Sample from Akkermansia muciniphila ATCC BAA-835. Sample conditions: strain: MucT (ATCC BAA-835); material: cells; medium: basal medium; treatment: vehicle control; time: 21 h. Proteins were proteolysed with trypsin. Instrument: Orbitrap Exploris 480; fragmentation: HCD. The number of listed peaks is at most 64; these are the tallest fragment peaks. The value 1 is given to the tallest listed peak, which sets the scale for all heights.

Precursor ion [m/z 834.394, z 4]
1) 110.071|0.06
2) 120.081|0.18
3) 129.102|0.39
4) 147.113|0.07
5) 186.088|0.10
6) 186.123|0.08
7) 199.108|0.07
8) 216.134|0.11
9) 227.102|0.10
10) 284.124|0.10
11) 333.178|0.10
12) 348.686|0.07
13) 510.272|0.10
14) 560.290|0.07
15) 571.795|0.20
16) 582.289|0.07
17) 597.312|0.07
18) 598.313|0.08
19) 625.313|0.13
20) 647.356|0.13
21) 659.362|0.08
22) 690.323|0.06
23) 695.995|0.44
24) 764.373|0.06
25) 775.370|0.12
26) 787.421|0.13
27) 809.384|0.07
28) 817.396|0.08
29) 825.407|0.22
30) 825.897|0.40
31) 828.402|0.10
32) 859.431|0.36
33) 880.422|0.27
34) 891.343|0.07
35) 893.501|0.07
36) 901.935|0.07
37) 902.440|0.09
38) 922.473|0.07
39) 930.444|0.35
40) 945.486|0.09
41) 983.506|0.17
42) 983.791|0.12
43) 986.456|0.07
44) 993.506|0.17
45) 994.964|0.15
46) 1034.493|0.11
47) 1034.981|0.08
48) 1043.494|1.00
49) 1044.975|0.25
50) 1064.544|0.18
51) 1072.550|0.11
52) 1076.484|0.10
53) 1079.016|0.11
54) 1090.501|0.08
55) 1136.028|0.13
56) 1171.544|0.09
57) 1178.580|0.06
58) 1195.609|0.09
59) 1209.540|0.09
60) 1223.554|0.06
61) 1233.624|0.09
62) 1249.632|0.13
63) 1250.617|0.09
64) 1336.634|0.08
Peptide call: SKFFSPDALANAPEGFECLDAKHPDWKGEK
Match probability: 90%
Mods: none; Chemical formula: C151H220N38O46S; Matched intensity: 66%; Backbone bonds with an ion: 18 of 29; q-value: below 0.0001; From protein: Pyruvate flavodoxin/ferredoxin oxidoreductase domain protein (Amuc_0799, B2UQ98); Organism: Akkermansia muciniphila
Labelled peaks: 110.071 -> imm. H, 120.081 -> imm. F, 129.102 -> y1-H2O, 147.113 -> y1, 186.088 -> int AN, 186.123 -> int KG, 199.108 -> b2-NH3, 216.134 -> b2, 227.102 -> int PE, 284.124 -> int PDA, 333.178 -> y3, 510.272 -> b4, 582.289 -> int PDALAN, 597.312 -> b5, 598.313 -> y10^2, 625.313 -> b12^2, 647.356 -> y5, 695.995 -> y18^3, 809.384 -> b7, 828.402 -> y14^2, 859.431 -> y7, 880.422 -> b8, 901.935 -> y15^2, 902.440 -> y15^2+i, 930.444 -> y16^2, 986.456 -> y17-NH3^2, 993.506 -> b9, 994.964 -> y17^2, 1034.493 -> y18-H2O^2, 1034.981 -> y18-NH3^2, 1043.494 -> y18^2, 1064.544 -> b10, 1079.016 -> y19^2, 1136.028 -> y20^2, 1171.544 -> y21^2, 1178.580 -> b11, 1195.609 -> y10, 1249.632 -> b12
Probable co-eluting peptide: GGIREFDWDFIGKK (2+), giving 775.370 -> b7, 1076.484 -> b9, 1223.554 -> b10, 1336.634 -> b11